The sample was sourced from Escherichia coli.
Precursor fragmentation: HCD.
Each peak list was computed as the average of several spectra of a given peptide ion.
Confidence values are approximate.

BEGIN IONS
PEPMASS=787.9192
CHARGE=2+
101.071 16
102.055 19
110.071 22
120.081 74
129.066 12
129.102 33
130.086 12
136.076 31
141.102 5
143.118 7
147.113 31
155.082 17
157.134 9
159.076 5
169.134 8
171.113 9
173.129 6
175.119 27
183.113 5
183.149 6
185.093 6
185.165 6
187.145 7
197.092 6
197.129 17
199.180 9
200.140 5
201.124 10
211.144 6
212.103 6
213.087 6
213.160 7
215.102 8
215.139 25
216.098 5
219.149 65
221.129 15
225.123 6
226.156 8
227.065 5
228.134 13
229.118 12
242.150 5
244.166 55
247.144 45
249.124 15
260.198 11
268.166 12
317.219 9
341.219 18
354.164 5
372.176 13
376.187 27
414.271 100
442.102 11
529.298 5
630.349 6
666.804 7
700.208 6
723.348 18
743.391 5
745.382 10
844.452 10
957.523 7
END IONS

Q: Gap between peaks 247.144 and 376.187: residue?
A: Delta = 129.043; match: glutamate (E) (residue mass 129.043).

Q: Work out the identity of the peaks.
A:
147.113 → y1
260.198 → y2
317.219 → y3
414.271 → y4
529.298 → y5
630.349 → y6
957.523 → y9
247.144 → b2
376.187 → b3
129.102 → y1-H2O
130.086 → y1-NH3
219.149 → a2
143.118 → GL-CO internal
155.082 → PG internal
171.113 → GL internal
185.093 → DP-CO internal
185.165 → IV-CO internal
201.124 → VE-CO internal
213.087 → DP internal
213.160 → IV internal
215.102 → VD internal
229.118 → VE internal
268.166 → PGL internal
354.164 → ELE-H2O internal
372.176 → ELE internal
102.055 → E immonium
120.081 → F immonium

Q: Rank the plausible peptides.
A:
1) FVELEIVDTDPGLK, probability 99%

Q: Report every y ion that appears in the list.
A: y1, y2, y3, y4, y5, y6 and y9.

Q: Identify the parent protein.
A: Elongation factor P (efp, P0A6N4), residues 130 to 143.

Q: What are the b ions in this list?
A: b2 and b3.